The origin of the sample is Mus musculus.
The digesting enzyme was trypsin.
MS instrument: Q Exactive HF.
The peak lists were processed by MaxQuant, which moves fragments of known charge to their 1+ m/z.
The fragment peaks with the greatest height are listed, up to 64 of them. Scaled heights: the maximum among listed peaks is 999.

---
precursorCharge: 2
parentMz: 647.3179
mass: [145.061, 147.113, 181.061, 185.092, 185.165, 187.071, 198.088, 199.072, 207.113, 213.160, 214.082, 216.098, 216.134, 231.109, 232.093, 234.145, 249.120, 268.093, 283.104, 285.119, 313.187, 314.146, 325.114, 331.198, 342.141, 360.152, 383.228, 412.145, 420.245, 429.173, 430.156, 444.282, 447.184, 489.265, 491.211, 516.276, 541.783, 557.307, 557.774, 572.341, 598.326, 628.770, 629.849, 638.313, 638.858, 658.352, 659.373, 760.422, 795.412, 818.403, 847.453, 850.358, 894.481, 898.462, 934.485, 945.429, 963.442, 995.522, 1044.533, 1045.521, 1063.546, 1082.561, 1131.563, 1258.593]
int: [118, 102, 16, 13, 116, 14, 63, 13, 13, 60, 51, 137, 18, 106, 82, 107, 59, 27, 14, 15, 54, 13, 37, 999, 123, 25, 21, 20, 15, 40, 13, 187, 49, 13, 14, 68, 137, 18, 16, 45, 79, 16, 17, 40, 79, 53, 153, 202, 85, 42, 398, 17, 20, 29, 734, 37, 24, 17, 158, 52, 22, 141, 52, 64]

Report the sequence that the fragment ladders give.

With a charge of 2+, the precursor at m/z 647.3179 amounts to 1292.621 Da as a neutral molecule.

y-ion series, C-terminus onward, starting at 19.018 (water plus a proton):
y1 147.113: +128.095 = K
y2 234.145: +87.032 = S
y3 331.198: +97.053 = P
y4 444.282: +113.084 = L/I
y5 572.341: +128.059 = Q
y6 659.373: +87.032 = S
y7 760.422: +101.049 = T
y8 847.453: +87.031 = S
y9 934.485: +87.032 = S
Between the last y ion and the whole peptide (MH+): 359.14 = a stretch that the mass alone does not identify

Here is the b series, read from the N-terminus and starting from a proton (1.007):
b2 145.061: +144.054 = maybe G + S; order not shown
b3 232.093: +87.032 = S
b4 360.152: +128.059 = Q
b5 447.184: +87.032 = S
b? 850.358: +403.174 = a stretch that the mass alone does not identify
b? 963.442: +113.084 = L/I
The whole peptide (MH+ - H2O) lies 312.18 above the last b ion, matching a stretch that the mass alone does not identify

What the steps support is {144.054}SQSSTSQLPSK; they leave the rest open. Mass does not tell L from I, so L stands for either.

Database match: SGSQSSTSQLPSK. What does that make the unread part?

- SG: calculated 144.053, observed 144.054
Calculated mass 1292.621 Da; observed 1292.621 Da.

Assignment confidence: 0.99
Assigned peaks: 145.061 (b2), 147.113 (y1), 185.092 (internal PS), 198.088 (internal SQ-18), 214.082 (b3-18), 216.098 (internal SQ), 216.134 (y2-18), 232.093 (b3), 234.145 (y2), 313.187 (y3-18), 331.198 (y3), 342.141 (b4-18), 360.152 (b4), 429.173 (b5-18), 430.156 (b5-17), 444.282 (y4), 447.184 (b5), 572.341 (y5), 638.313 (parent-18^2+), 659.373 (y6), 760.422 (y7), 847.453 (y8), 850.358 (b9), 934.485 (y9), 945.429 (b10-18), 963.442 (b10), 1044.533 (y10-18), 1045.521 (y10-17), 1131.563 (y11-18)